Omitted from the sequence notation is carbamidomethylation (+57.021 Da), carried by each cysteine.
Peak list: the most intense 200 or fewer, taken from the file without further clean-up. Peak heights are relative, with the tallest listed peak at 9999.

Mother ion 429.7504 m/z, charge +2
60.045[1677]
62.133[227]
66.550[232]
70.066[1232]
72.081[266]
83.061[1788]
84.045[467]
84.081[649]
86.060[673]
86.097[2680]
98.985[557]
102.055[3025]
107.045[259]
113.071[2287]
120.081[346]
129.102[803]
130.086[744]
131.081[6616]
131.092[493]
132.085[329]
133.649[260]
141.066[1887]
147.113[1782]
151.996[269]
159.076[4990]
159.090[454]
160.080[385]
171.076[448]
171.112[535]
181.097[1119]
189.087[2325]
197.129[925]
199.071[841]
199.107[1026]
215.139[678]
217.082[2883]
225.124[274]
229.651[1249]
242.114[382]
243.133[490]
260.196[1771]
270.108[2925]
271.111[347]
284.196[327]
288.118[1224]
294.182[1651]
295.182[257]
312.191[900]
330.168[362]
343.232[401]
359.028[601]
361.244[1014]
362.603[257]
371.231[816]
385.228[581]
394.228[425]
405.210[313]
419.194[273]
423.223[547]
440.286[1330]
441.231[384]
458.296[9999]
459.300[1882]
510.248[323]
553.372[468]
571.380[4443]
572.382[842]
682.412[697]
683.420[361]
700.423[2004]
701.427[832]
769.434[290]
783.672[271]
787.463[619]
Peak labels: 60.05 -> Imm-S, 70.07 -> Imm-P, 84.05 -> Imm-E-18, 84.08 -> Imm-K-17, 86.10 -> Imm-L/I, 102.06 -> Imm-E, 129.10 -> y1-18, 130.09 -> y1-17, 131.08 -> a2, 132.09 -> a2 isotope, 141.07 -> b2-18, 147.11 -> y1, 159.08 -> b2, 160.08 -> b2 isotope, 171.11 -> int PT-28, 181.10 -> int PT-18, 189.09 -> int SE-28, 197.13 -> int TI-18, 199.07 -> int SE-18, 199.11 -> int PT, 215.14 -> int TI, 217.08 -> int SE, 225.12 -> int EL-18, 229.65 -> y4^2+, 243.13 -> int EL, 260.20 -> y2, 270.11 -> b3-18, 271.11 -> b3-18 isotope, 288.12 -> b3, 294.18 -> int LPT-18, 295.18 -> int LPT-18 isotope, 312.19 -> int LPT, 330.17 -> int SEL, 343.23 -> y3-18, 361.24 -> y3, 385.23 -> y7-18^2+, 394.23 -> y7^2+, 440.29 -> y4-18, 441.23 -> int ELPT, 458.30 -> y4, 459.30 -> y4 isotope, 553.37 -> y5-18, 571.38 -> y5, 572.38 -> y5 isotope, 682.41 -> y6-18, 683.42 -> y6-18 isotope, 700.42 -> y6, 701.43 -> y6 isotope, 787.46 -> y7
Proposed peptide: ASELPTIK
P(correct): 99%
Other candidates: -
PTMs: none | Calculated mass: 857.4858 Da | Mass error: +0.5 ppm | Bond coverage: 7 of 7 | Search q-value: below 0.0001 | Protein match: Oligopeptide ABC transporter (Binding lipoprotein) (BATR1942_03350, A0ABM5LUU7) | Position in protein: 385-392

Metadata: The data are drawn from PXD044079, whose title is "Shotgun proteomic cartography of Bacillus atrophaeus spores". Sample from Bacillus atrophaeus ATCC 9372. Recorded for this sample: strain: ATCC 9372; material: spores; extract: SDS-PAGE single band, trypsin digest. Enzyme: trypsin. The data come from Q Exactive HF.